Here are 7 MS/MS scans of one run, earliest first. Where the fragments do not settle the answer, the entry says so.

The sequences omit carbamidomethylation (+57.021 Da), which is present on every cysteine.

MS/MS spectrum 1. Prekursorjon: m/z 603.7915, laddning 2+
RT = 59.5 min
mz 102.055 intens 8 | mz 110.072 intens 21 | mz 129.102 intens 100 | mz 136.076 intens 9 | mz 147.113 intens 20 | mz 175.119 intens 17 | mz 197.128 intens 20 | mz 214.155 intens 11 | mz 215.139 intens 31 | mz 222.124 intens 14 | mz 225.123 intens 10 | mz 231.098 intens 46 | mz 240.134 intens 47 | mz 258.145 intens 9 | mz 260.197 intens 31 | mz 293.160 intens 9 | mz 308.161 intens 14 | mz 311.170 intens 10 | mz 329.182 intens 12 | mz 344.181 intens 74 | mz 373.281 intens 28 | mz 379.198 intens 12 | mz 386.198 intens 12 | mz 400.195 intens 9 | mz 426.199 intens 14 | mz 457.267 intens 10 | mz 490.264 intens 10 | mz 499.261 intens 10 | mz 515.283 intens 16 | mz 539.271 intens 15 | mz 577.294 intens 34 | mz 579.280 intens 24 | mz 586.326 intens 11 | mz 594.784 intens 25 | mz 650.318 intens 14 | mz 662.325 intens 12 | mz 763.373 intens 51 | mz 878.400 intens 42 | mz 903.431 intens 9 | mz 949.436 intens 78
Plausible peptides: {"EKADWSSLS(+27.99)R": "45%", "EKADWSS(+27.99)LSR": "40%"}
Matched peaks, taking the likeliest candidate: 102.06: a(1), 175.12: y(1), 240.13: b(2)-H2O, 258.15: b(2), 311.17: b(3)-H2O, 329.18: b(3), 426.20: b(4)-H2O, 490.26: y(4), 539.27: y(9)^2, 577.29: y(5), 594.78: prec-H2O^2, 763.37: y(6), 878.40: y(7), 949.44: y(8)

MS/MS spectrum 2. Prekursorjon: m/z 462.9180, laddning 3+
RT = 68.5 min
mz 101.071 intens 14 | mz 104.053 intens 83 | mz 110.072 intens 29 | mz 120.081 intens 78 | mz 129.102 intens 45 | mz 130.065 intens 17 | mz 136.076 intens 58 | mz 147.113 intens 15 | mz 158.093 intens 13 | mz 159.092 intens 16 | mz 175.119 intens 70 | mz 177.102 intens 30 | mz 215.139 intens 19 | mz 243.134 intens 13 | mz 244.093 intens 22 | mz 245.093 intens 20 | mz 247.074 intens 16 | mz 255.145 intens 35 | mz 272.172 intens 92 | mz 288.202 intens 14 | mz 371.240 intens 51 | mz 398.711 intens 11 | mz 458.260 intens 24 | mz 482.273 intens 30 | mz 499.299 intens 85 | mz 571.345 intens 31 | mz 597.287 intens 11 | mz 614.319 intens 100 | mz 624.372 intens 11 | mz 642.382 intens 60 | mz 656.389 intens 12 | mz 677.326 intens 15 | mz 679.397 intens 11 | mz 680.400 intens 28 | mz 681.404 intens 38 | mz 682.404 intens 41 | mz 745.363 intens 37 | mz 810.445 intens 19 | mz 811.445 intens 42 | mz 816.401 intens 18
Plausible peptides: {"KTT(+27.99)VLAMDQVPR": "40%", "KT(+27.99)TVLAMDQVPR": "40%", "(+27.99)-KTTVLAMDQVPR": "10%"}
Matched peaks, taking the likeliest candidate: 101.07: Imm-Q, 104.05: Imm-M, 158.09: y(1)-NH3, 175.12: y(1), 244.09: int(DQ), 247.07: int(MD), 255.15: y(2)-NH3, 272.17: y(2), 371.24: y(3), 458.26: b(4), 482.27: y(4)-NH3, 499.30: y(4), 571.35: b(5), 614.32: y(5), 624.37: b(6)-H2O, 642.38: b(6), 745.36: y(6), 816.40: y(7)

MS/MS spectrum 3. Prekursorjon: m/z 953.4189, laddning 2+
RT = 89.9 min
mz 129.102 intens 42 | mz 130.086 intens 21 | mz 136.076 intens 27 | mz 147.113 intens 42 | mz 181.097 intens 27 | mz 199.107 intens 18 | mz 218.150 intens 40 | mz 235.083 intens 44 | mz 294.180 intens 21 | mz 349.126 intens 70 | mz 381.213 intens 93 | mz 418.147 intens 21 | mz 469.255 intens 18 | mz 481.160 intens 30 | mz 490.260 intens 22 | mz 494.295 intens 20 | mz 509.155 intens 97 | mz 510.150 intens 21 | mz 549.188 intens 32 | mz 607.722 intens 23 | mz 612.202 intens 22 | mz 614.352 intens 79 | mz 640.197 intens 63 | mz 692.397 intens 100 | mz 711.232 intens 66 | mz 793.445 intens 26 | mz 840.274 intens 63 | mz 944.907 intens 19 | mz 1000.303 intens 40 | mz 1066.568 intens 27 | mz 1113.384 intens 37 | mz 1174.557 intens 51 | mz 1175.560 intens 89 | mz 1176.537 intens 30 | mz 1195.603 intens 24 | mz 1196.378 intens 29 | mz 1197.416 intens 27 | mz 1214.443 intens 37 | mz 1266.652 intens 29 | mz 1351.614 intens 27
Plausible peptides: {"HN(-17.03)NCMAECLTPTIYAK": "70%"}
Matched peaks: 129.10: y(1)-H2O, 130.09: y(1)-NH3, 136.08: Imm-Y, 147.11: y(1), 181.10: int(TP-H2O), 199.11: int(TP), 218.15: y(2), 235.08: b(2), 349.13: b(3), 381.21: y(3), 481.16: a(4), 494.30: y(4), 509.16: b(4), 607.72: b(10)^2, 612.20: a(5), 640.20: b(5), 692.40: y(6), 711.23: b(6), 793.45: y(7), 840.27: b(7), 944.91: prec-NH3^2, 1000.30: b(8), 1066.57: y(9), 1113.38: b(9), 1195.60: y(10), 1197.42: b(10)-NH3, 1214.44: b(10)

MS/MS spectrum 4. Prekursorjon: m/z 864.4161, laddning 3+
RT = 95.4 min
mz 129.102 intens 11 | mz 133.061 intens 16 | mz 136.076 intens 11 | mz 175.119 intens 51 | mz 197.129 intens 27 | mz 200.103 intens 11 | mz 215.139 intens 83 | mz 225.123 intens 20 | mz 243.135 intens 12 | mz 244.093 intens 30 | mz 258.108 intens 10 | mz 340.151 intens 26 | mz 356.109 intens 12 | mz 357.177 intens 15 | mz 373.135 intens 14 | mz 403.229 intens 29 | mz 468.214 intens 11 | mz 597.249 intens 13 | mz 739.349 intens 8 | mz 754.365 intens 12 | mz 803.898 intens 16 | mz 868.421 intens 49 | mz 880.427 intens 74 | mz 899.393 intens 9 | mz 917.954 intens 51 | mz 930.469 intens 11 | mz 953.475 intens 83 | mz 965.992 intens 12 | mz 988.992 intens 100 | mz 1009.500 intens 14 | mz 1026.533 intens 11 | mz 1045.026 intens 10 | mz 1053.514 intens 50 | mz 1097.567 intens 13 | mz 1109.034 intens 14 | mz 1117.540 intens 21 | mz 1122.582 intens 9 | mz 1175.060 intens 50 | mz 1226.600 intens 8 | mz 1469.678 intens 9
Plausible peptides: {"EIDQEAAVEVS(+27.99)QLRDPQHDLDR": "85%"}
Error: +0.2 ppm
Matched intensity: 80%
Matched peaks: 175.12: y(1), 215.14: a(2), 225.12: b(2)-H2O, 243.14: b(2), 244.09: int(DQ), 258.11: int(QE), 340.15: b(3)-H2O, 357.18: int(IDQ), 373.14: int(DQE), 403.23: y(3), 468.21: b(4)-H2O, 597.25: b(5)-H2O, 754.37: y(12)^2, 803.90: y(13)^2, 868.42: y(14)^2, 880.43: y(7), 917.95: y(15)^2, 953.48: y(16)^2, 988.99: y(17)^2, 1053.51: y(18)^2, 1109.03: y(19)-NH3^2, 1117.54: y(19)^2, 1175.06: y(20)^2

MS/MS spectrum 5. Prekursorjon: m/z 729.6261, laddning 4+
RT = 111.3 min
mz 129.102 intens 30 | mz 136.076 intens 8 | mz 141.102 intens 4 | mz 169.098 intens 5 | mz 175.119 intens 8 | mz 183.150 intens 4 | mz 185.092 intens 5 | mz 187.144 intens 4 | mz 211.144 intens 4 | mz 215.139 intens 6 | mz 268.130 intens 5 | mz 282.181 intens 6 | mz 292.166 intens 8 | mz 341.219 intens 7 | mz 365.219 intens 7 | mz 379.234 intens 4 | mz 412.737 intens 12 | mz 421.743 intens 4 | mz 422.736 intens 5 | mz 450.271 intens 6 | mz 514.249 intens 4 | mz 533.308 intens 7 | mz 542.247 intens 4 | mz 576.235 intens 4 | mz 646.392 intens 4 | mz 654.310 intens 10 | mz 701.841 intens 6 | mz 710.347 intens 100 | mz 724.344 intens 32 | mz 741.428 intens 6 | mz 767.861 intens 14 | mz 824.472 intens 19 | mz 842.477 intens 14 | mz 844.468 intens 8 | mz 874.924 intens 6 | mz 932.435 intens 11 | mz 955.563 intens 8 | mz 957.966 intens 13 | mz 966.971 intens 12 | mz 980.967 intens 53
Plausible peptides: {"YKPAPLATLPS(+27.99)TLDPAEYDVSPETRR": "35%"}
Matched peaks: 136.08: Imm-Y, 141.10: int(PA-CO), 169.10: int(PA), 175.12: y(1), 183.15: int(PL-CO), 185.09: int(SP), 187.14: int(TL-CO), 211.14: int(PL), 215.14: int(TL), 282.18: int(APL), 292.17: b(2), 379.23: int(PAPL), 412.74: b(8)-H2O^2, 421.74: b(8)^2, 422.74: y(7)^2, 450.27: int(PAPLA), 542.25: int(PS(+27.99)TLD), 654.31: y(17)^3, 710.35: y(12)^2, 741.43: b(7), 767.86: y(13)^2, 824.47: b(8)-H2O, 842.48: b(8), 844.47: y(7), 874.92: y(15)^2, 932.44: y(16)^2, 955.56: b(9), 980.97: y(17)^2

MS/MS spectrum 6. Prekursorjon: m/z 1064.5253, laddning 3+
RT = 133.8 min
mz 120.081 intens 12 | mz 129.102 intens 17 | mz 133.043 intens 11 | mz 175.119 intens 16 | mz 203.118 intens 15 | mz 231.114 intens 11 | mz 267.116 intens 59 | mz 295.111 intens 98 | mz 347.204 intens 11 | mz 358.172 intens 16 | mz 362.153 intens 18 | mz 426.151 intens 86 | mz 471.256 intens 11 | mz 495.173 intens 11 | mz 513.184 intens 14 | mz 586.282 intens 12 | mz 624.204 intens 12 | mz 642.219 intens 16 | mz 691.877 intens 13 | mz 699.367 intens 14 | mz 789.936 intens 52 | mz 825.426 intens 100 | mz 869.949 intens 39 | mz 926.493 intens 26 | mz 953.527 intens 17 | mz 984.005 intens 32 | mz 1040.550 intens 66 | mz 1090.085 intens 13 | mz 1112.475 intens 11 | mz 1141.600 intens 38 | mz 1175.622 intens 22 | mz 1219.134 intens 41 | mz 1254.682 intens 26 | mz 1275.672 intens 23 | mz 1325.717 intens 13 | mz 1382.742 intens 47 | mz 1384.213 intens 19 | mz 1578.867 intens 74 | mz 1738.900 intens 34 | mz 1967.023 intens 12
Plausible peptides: {"M(+15.99)FMSELSGNVIDICPVGALTSKPYAFTAR": "98%"}
Error: +1.2 ppm
Matched intensity: 92%
Matched peaks: 120.08: Imm-F, 133.04: Imm-C(cam), 175.12: y(1), 231.11: b(2)-CH4SO, 267.12: a(2), 295.11: b(2), 347.20: y(3), 358.17: int(SGNV), 362.15: b(3)-CH4SO, 426.15: b(3), 495.17: b(4)-H2O, 513.18: b(4), 642.22: b(5), 691.88: y(13)^2, 789.94: y(15)^2, 825.43: y(7), 869.95: y(16)^2, 926.49: y(17)^2, 953.53: y(8), 984.01: y(18)^2, 1040.55: y(9), 1090.09: y(20)^2, 1112.48: b(10), 1141.60: y(10), 1175.62: y(22)^2, 1219.13: y(23)^2, 1254.68: y(11), 1275.67: y(24)^2, 1325.72: y(12), 1382.74: y(13), 1578.87: y(15), 1738.90: y(16), 1967.02: y(18)

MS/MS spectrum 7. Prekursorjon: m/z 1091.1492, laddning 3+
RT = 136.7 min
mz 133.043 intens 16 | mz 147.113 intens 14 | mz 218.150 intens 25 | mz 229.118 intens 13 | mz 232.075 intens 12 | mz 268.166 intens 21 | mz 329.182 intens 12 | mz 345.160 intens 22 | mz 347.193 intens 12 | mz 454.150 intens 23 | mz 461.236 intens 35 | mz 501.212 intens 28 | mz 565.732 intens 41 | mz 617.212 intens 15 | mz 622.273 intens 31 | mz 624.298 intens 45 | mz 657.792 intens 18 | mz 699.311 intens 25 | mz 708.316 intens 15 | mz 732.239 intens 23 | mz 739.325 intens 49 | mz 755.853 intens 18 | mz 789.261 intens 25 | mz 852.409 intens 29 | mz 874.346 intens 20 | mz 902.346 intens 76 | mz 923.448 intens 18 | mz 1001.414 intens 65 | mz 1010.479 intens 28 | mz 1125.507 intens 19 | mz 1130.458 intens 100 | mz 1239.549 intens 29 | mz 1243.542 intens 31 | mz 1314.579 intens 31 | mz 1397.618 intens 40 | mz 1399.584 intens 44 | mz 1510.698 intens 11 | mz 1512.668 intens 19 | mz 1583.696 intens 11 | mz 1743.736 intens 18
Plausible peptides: {"(+27.99)-CHQYDGLVELATICALCNDSALDYNEAK": "70%"}
Matched peaks: 133.04: Imm-C(cam), 147.11: y(1), 218.15: y(2), 229.12: int(VE), 232.08: int(CA), 329.18: y(3)-H2O, 345.16: int(ICA), 347.19: y(3), 454.15: b(3), 461.24: y(4), 501.21: b(8)^2, 565.73: b(9)^2, 617.21: b(4), 622.27: b(10)^2, 624.30: y(5), 657.79: b(11)^2, 699.31: b(12)-H2O^2, 708.32: b(12)^2, 732.24: b(5), 739.33: y(6), 755.85: b(13)-H2O^2, 789.26: b(6), 852.41: y(7), 874.35: a(7), 902.35: b(7), 923.45: y(8), 1001.41: b(8), 1010.48: y(9), 1125.51: y(10), 1130.46: b(9), 1239.55: y(11), 1243.54: b(10), 1314.58: b(11), 1397.62: b(12)-H2O, 1399.58: y(12), 1510.70: b(13)-H2O, 1512.67: y(13), 1583.70: y(14), 1743.74: y(15)

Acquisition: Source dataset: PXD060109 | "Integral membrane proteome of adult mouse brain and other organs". Origin (species): Mus musculus. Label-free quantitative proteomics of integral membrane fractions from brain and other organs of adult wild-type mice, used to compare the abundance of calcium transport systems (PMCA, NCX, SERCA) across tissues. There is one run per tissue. Recorded for this sample: genotype: wild type; material: heart; extract: integral membrane fraction (carbonate-extracted); time: adult. Protein cleavage by trypsin.